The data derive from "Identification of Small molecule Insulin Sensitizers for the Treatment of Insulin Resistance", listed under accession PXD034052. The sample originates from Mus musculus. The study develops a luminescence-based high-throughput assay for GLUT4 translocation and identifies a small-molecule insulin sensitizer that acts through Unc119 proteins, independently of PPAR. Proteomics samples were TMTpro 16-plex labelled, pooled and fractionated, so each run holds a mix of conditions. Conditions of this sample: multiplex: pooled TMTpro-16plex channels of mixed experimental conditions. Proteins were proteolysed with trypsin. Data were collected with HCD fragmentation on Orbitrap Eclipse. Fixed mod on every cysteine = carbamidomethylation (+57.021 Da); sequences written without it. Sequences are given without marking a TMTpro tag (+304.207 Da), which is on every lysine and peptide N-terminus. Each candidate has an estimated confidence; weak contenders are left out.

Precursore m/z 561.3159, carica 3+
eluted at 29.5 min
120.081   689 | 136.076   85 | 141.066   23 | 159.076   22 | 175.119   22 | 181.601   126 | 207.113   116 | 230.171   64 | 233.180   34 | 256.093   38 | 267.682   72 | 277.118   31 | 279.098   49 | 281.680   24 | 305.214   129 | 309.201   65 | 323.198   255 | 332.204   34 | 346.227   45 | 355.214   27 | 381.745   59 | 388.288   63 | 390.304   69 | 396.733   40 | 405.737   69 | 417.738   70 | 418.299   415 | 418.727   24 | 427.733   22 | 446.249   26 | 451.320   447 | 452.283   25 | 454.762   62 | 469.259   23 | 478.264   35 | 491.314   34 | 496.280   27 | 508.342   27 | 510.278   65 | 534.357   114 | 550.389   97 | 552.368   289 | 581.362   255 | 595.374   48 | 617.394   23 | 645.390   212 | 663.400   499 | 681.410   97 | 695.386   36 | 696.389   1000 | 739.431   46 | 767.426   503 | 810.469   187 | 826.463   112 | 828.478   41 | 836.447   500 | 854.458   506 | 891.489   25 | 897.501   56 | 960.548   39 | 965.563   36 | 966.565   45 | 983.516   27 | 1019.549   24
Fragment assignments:
mz,ion
120.081,imm(F)
136.076,imm(Y)
141.066,internal AS-H2O
159.076,internal AS
267.682,y2-H2O 2+
277.118,internal FE
279.098,internal YD
305.214,cleaved tag
332.204,y3-H2O 2+
390.304,a1
405.737,y4-H2O 2+
418.299,b1
451.320,y1
534.357,y2-H2O
552.368,y2
581.362,b2
663.400,y3-H2O
681.410,y3
696.389,b3
739.431,a4
767.426,b4
810.469,y4-H2O
826.463,a5
828.478,y4
836.447,b5-H2O
854.458,b5
897.501,y5-H2O
983.516,b6-H2O
Top hit: LYDASFETK - high, 99%
Error: +2.3 ppm
Matched intensity: 76%
Source protein: Destrin (Dstn, Q9R0P5)
Protein positions: 84-92
Species: Mus musculus
Measured neutral mass: 1680.926 Da
Peptide ends: one end was not made by the enzyme
Order not shown by the fragments: none